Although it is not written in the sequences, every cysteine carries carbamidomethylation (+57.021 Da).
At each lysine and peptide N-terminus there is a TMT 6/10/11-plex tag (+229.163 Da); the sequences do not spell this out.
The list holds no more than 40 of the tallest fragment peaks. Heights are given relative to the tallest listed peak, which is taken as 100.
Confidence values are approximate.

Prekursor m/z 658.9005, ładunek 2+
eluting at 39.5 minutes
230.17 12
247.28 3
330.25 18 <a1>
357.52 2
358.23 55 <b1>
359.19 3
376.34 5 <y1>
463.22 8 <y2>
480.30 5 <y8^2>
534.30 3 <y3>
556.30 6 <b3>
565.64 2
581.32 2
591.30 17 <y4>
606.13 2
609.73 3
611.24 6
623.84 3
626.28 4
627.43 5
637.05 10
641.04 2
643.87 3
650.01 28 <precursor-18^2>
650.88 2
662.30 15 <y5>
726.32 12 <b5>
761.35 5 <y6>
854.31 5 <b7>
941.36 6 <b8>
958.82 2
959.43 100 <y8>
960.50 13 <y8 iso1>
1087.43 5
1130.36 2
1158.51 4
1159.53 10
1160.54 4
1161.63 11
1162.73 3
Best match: QPTVAGASK, 99%
Theoretical neutral mass: 1315.7865 Da
Precursor error: -0.1 ppm
Share of listed intensity explained: 74%
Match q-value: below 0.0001
Source protein: Glutamate receptor ionotropic, NMDA 2B (Grin2b, Q01097)
Position in protein: 1406-1414
Species: Mus musculus
Neutral mass: 1315.786 Da

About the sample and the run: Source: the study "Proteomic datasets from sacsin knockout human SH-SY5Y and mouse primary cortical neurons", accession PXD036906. The sample was sourced from Mus musculus. Proteolysis: trypsin. Fragmentation was done with CID. Fragment m/z values are accurate only to about 0.5.